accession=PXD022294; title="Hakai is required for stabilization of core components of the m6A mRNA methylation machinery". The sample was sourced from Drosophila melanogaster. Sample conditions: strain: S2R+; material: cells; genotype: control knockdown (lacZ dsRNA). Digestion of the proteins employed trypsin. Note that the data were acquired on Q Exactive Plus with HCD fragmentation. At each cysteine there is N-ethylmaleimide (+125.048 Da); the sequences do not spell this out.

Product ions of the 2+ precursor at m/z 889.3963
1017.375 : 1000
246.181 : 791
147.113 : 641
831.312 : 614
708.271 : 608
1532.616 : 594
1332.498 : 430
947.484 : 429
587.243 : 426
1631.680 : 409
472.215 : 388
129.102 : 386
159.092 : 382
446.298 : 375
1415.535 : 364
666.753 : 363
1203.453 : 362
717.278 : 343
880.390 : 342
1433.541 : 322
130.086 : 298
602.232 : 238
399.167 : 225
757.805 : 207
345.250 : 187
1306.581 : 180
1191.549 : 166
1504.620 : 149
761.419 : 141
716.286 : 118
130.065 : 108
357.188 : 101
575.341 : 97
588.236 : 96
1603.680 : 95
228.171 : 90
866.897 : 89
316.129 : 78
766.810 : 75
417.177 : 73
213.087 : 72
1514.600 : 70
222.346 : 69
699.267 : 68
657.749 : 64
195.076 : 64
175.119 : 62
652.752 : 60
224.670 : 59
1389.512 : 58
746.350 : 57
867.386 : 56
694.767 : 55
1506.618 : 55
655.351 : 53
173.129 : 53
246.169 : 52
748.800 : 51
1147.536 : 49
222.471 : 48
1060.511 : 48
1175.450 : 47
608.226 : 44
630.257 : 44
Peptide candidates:
- RAEDDEDGEWETVVK (confident, 99%)
Elemental formula: C74H112N20O31; Calculated monoisotopic mass: 1776.7802 Da; Explained intensity: 89%; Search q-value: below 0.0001; Protein's organism: Drosophila melanogaster; Order taken from the database: R1-E3, G8-E9
What each peak is:
| m/z | ion |
|---|---|
| 129.102 | y1-H2O |
| 130.086 | y1-NH3 |
| 147.113 | y1 |
| 159.092 | Imm-W |
| 228.171 | y2-H2O |
| 246.181 | y2 |
| 316.129 | int(EW) |
| 345.250 | y3 |
| 357.188 | b3 |
| 399.167 | int(WET-H2O) |
| 417.177 | int(WET) |
| 446.298 | y4 |
| 472.215 | b4 |
| 575.341 | y5 |
| 587.243 | b5 |
| 602.232 | b10++ |
| 657.749 | b11-H2O++ |
| 666.753 | b11++ |
| 708.271 | b12-H2O++ |
| 716.286 | b6 |
| 717.278 | b12++ |
| 757.805 | b13-H2O++ |
| 761.419 | y6 |
| 766.810 | b13++ |
| 831.312 | b7 |
| 880.390 | p-H2O++ |
| 947.484 | y8 |
| 1017.375 | b9 |
| 1191.549 | y10 |
| 1203.453 | b10 |
| 1306.581 | y11 |
| 1332.498 | b11 |
| 1415.535 | b12-H2O |
| 1433.541 | b12 |
| 1504.620 | a13 |
| 1514.600 | b13-H2O |
| 1532.616 | b13 |
| 1603.680 | y14-H2O |
| 1631.680 | b14 |